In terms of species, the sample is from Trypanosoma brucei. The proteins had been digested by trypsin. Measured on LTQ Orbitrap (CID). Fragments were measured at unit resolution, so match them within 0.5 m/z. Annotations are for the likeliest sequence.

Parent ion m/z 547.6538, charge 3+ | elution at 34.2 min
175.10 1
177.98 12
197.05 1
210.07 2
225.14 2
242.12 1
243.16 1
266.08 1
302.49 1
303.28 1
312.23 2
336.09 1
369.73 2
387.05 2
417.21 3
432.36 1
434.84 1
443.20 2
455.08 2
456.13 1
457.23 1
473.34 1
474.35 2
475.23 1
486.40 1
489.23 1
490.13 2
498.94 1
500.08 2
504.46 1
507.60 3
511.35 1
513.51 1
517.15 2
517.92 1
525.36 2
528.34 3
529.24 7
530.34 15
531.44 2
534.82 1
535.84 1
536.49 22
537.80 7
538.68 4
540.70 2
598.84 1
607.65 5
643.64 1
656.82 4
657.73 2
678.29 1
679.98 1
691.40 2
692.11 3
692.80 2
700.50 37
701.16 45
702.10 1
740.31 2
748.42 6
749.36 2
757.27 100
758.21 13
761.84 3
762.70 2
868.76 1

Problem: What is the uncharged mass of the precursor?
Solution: Taking the proton mass 1.00728 off the m/z and then multiplying by 3 gives 1639.940 Da.

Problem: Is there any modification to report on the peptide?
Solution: No, none.

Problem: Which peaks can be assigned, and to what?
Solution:
y3	417.21
y4	530.34
y8(2+)	507.60
y10(2+)	607.65
y11(2+)	656.82
y12(2+)	700.50
b9(2+)	500.08
b2-17	225.14
b7-18(2+)	369.73
y6 or y13(2+)	757.27
y4+i	531.44

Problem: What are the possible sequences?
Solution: KLSVEAQQNLLNKR
How sure: high, 99%
Also possible: nothing close

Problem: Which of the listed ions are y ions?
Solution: y3, y4, y8, y10, y11 and y12.

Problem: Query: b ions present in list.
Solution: b9.

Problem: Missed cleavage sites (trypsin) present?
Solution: Number missed: 2, directly after K1 and K13.